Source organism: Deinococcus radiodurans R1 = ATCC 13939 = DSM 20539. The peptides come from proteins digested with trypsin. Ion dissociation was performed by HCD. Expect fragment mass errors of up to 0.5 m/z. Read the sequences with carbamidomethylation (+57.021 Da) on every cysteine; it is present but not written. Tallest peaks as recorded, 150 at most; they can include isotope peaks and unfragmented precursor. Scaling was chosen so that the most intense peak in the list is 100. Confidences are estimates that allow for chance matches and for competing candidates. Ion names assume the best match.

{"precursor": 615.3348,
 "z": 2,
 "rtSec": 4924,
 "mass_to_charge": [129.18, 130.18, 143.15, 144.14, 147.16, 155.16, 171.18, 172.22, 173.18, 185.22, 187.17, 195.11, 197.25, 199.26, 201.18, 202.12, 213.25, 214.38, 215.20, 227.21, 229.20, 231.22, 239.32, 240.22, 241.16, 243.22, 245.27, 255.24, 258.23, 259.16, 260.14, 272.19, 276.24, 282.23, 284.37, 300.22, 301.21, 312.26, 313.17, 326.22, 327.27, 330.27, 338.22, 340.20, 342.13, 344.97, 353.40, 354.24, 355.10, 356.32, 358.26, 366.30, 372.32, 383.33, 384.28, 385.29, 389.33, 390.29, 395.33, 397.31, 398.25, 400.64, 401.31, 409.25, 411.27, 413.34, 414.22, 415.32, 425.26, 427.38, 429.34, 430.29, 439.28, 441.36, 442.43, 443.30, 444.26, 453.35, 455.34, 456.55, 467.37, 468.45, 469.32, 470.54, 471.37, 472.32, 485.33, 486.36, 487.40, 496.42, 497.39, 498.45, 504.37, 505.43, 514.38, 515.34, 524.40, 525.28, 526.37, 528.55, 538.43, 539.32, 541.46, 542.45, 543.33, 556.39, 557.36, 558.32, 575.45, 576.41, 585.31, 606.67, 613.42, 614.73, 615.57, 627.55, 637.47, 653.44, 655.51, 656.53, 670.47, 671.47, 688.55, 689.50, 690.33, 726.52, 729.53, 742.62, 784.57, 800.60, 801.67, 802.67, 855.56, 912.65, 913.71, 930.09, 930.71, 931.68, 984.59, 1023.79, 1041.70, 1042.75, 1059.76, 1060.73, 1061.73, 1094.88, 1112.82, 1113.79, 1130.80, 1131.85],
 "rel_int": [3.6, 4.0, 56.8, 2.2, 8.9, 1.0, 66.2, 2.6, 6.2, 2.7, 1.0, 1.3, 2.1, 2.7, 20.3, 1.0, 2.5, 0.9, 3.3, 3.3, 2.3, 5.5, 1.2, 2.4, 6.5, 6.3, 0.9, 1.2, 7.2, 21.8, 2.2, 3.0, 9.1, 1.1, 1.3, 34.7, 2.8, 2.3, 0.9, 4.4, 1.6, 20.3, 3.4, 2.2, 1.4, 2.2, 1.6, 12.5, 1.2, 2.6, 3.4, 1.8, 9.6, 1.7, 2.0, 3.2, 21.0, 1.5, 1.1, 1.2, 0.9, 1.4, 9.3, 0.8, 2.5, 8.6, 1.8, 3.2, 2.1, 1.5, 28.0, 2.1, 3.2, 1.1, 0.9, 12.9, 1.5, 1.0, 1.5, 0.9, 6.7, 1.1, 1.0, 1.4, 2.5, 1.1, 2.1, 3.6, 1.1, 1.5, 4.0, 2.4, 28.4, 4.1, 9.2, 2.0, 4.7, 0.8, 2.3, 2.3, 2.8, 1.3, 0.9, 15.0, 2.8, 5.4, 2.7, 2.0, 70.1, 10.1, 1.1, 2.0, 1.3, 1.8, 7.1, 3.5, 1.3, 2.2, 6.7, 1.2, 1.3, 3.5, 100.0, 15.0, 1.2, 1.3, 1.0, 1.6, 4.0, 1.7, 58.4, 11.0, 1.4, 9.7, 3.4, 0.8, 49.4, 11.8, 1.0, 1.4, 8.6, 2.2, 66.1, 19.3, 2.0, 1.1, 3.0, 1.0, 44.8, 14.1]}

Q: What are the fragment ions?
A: 129.18 [y1-H2O], 143.15 [a2], 147.16 [y1], 171.18 [b2], 258.23 [y2-H2O], 259.16 [y2-NH3], 276.24 [y2], 300.22 [b3], 372.32 [y3-NH3], 389.33 [y3], 390.29 [y3 isotope], 401.31 [a4 or y7^2+], 411.27 [b4-H2O], 429.34 [b4], 430.29 [b4 isotope], 486.36 [y4-H2O], 504.37 [y4], 505.43 [y4 isotope], 514.38 [a5], 524.40 [b5-H2O], 525.28 [b5-H2O isotope], 542.45 [b5], 543.33 [b5 isotope], 575.45 [y5], 576.41 [y5 isotope], 655.51 [b6], 656.53 [b6 isotope], 671.47 [y6-NH3], 688.55 [y6], 689.50 [y6 isotope], 784.57 [y7-NH3], 801.67 [y7], 802.67 [y7 isotope], 912.65 [y8-H2O], 930.71 [y8], 931.68 [y8 isotope], 1041.70 [y9-H2O], 1059.76 [y9], 1060.73 [y9 isotope], 1112.82 [y10-H2O], 1113.79 [y10-H2O isotope], 1130.80 [y10], 1131.85 [y10 isotope]

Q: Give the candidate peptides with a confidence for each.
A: VAEEILADLEK
Estimated probability: 0.99

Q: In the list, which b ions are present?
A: b2, b3, b4, b5 and b6.

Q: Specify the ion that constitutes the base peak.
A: The annotation at m/z 688.55 is y6, which stands for the last 6 residues (LADLEK), charge 1+.